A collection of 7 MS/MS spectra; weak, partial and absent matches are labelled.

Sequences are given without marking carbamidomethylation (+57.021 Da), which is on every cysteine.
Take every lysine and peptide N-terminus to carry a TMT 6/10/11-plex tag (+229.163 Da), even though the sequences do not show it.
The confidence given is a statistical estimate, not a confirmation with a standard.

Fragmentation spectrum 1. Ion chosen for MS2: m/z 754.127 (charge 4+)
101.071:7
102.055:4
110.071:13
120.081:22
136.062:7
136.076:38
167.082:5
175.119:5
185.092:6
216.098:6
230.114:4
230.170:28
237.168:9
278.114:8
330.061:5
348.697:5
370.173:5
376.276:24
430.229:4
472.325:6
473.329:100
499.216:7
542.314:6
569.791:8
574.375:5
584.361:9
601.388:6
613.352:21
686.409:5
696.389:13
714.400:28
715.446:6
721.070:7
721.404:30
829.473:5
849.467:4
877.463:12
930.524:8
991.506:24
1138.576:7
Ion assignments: 376.276 is y1, 473.329 is y2, 237.168 is y2^2, 601.388 is y3, 829.473 is y5, 930.524 is y6, 542.314 is b4, 613.352 is b5, 714.400 is b6, 877.463 is b7, 991.506 is b8, 1138.576 is b9, 584.361 is y3-NH3, 696.389 is b6-H2O, 686.409 is a6, 849.467 is a7, 167.082 is internal PS-H2O, 185.092 is internal PS, 216.098 is internal QS, 230.114 is internal TQ, 278.114 is internal YN, 370.173 is internal PSAN, 499.216 is internal PSANE, 101.071 is imm. Q, 102.055 is imm. E, 120.081 is imm. F, 136.076 is imm. Y, 230.170 is whole tag
Leading candidate: AGPSATYNFTQSPSANEMTNNQPK, highly likely, 90%
Calculated monoisotopic mass: 3012.4653 Da; Protein's organism: Rattus norvegicus; Order not shown by the fragments: A1-S4, T10-M18

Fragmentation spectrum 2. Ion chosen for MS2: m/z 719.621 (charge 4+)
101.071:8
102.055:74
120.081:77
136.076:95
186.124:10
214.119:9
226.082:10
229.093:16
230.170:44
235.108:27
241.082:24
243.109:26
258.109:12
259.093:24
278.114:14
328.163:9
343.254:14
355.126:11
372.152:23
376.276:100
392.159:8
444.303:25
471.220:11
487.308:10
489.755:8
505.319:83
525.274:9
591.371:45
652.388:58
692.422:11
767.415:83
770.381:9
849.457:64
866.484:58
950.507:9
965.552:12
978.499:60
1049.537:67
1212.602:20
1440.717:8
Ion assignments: 376.276 is y1, 505.319 is y2, 652.388 is y3, 767.415 is y4, 866.484 is y5, 965.552 is y6, 343.254 is b1, 444.303 is b2, 591.371 is b3, 849.457 is b5, 978.499 is b6, 1049.537 is b7, 1212.602 is b8, 487.308 is y2-H2O, 950.507 is a6, 186.124 is internal NV-CO, 214.119 is internal NV, 229.093 is internal NN, 235.108 is internal AY, 241.082 is internal EE-H2O, 243.109 is internal NQ, 258.109 is internal QE, 259.093 is internal EE, 278.114 is internal YN, 328.163 is internal NNV, 372.152 is internal NQE, 392.159 is internal YNN, 471.220 is internal VNQE, 101.071 is imm. Q, 102.055 is imm. E, 120.081 is imm. F, 136.076 is imm. Y, 230.170 is whole tag
Leading candidate: LTFEEEAYNNVNQEVVDFEK, almost certain, 99%
Calculated monoisotopic mass: 2874.4329 Da; Protein's organism: Rattus norvegicus; Order not shown by the fragments: N9-E14

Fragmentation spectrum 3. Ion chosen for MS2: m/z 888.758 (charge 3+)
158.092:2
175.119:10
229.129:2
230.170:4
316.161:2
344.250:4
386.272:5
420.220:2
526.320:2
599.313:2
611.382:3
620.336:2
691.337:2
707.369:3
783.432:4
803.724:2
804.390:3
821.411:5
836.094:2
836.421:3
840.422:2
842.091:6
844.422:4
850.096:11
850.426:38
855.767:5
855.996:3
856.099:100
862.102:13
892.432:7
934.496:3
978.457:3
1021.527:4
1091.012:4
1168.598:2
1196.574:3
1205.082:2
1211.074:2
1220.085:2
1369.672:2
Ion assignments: 175.119 is y1, 420.220 is y4, 620.336 is y6, 707.369 is y7, 821.411 is y8, 934.496 is y9, 1021.527 is y10, 1168.598 is y11, 1369.672 is y13, 892.432 is y16^2, 978.457 is y18^2, 386.272 is b1, 158.092 is y1-NH3, 229.129 is y2-NH3, 316.161 is y3-NH3, 804.390 is y8-NH3, 1091.012 is y21-H3PO4^2, 611.382 is b4-H3PO4, 783.432 is b6-H3PO4, 599.313 is b9-H3PO4^2, 856.099 is p-H3PO4^3, 230.170 is whole tag
Leading candidate: RGVS(ph)GDREENSFSLNSSISSAR, almost certain, 99%
Calculated monoisotopic mass: 2663.2503 Da; Protein's organism: Rattus norvegicus; Order not shown by the fragments: G2-S4, G5-D6, R7-E9, N10-S11, S17-I18, S19-A21

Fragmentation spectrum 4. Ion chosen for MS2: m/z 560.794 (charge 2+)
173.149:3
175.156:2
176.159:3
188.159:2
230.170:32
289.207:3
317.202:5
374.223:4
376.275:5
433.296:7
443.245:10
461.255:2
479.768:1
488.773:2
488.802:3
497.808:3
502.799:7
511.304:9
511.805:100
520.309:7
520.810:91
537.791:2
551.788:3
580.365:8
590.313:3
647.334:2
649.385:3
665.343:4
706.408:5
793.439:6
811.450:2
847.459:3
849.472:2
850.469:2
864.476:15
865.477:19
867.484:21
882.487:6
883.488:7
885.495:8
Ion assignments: none made
Leading candidate: unidentified

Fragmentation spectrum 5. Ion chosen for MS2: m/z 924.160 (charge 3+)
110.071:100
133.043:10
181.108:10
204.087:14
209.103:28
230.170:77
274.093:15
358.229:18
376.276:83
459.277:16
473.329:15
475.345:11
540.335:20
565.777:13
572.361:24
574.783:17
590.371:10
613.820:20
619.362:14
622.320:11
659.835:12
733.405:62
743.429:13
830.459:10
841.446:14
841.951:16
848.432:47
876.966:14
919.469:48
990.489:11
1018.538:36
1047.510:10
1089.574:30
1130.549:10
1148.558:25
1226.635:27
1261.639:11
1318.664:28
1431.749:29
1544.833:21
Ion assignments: none made
Leading candidate: unidentified

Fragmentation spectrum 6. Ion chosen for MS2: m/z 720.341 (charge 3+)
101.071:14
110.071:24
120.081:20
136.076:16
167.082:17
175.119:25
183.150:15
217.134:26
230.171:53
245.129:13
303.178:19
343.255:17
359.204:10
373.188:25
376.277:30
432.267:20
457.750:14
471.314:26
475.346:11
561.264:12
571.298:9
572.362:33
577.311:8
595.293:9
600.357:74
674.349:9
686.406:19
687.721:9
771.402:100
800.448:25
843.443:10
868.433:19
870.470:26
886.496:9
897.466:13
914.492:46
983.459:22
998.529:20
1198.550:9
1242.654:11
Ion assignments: none made
Leading candidate: no reliable match

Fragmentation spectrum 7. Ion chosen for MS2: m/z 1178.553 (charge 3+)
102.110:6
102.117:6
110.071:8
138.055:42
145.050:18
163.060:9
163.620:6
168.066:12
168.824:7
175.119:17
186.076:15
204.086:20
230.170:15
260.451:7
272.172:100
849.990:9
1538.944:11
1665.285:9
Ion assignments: none made
Leading candidate: none found

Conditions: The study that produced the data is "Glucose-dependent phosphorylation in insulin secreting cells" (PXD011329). Source organism: Rattus norvegicus. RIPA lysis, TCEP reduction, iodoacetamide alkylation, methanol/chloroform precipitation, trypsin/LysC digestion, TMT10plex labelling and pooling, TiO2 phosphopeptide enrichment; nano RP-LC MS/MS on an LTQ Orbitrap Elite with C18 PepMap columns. enzyme=trypsin. MS used: LTQ Orbitrap Elite.